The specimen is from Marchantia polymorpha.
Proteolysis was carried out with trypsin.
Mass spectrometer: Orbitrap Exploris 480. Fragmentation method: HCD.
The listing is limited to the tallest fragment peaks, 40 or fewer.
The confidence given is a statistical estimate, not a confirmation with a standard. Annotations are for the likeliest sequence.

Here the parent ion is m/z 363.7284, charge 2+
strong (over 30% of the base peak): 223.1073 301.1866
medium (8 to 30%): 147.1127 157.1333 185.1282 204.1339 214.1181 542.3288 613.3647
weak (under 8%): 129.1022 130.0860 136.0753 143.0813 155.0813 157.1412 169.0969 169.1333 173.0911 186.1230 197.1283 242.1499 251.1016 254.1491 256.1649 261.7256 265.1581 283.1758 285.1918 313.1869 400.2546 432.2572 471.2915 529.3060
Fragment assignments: 301.1866 is y3, 157.1333 is a2, 185.1282 is b2, 613.3647 is y7, 542.3288 is y6, 204.1339 is y2, 214.1181 is int AAA, 147.1127 is y1, 169.1333 is int VP-CO, 400.2546 is y4, 129.1022 is y1-H2O, 197.1283 is int VP, 283.1758 is y3-H2O, 471.2915 is y5, 313.1869 is int AAAV, 143.0813 is int AA, 256.1649 is b3, 155.0813 is int PG, 130.0860 is y1-NH3, 186.1230 is y2-H2O, 242.1499 is int AAV, 254.1491 is int VPG
Peptide: IAAAVPGK (high)
PTMs: none | Chemical formula: C33H59N9O9 | Monoisotopic mass: 725.4436 Da | Mass error: -1.8 ppm | Share of listed intensity explained: 78% | Bonds covered: 7 of 7 | Precursor neutral mass: 725.442 Da